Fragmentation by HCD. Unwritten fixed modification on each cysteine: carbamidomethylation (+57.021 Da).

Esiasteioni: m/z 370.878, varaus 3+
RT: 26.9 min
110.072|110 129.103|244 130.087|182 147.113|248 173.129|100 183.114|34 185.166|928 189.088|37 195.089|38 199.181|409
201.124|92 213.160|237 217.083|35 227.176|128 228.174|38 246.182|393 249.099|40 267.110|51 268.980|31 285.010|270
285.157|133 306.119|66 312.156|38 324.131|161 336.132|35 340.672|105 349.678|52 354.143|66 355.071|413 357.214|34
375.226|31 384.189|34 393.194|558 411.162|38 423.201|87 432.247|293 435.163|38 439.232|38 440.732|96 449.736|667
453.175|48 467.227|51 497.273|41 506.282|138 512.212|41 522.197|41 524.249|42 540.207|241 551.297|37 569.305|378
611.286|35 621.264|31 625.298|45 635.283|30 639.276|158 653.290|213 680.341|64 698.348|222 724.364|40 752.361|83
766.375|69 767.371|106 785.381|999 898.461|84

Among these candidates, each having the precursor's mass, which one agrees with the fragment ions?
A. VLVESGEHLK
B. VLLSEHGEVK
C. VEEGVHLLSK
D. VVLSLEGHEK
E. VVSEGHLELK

The answer is B. Number of matched b and y ions: 5 for A, 14 for B, 2 for C, 2 for D and 2 for E.

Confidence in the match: firm, 99%
Matched peaks:
ion	m/z
H immonium	110.072
y1-H2O	129.103
y1-NH3	130.087
y1	147.113
int LS-CO	173.129
int LS-H2O	183.114
a2	185.166
int SE-CO	189.088
int HG	195.089
int LL-CO	199.181
int LS	201.124
b2	213.160
int SE	217.083
int LL	227.176
y2	246.182
int EH-H2O	249.099
int EH	267.110
y5++	285.157
int EHG-H2O	306.119
int EHG	324.131
int SEH-H2O	336.132
y6-H2O++	340.672
y6++	349.678
int SEH	354.143
y3-H2O	357.214
y3	375.226
y7-H2O++	384.189
y7++	393.194
int SEHG	411.162
int HGEV	423.201
y4	432.247
y8-H2O++	440.732
y8++	449.736
int EHGE	453.175
int LSEH	467.227
y9-H2O++	497.273
y9++	506.282
y5-H2O	551.297
y5	569.305
y6-H2O	680.341
y6	698.348
y7-H2O	767.371
y7	785.381
y8	898.461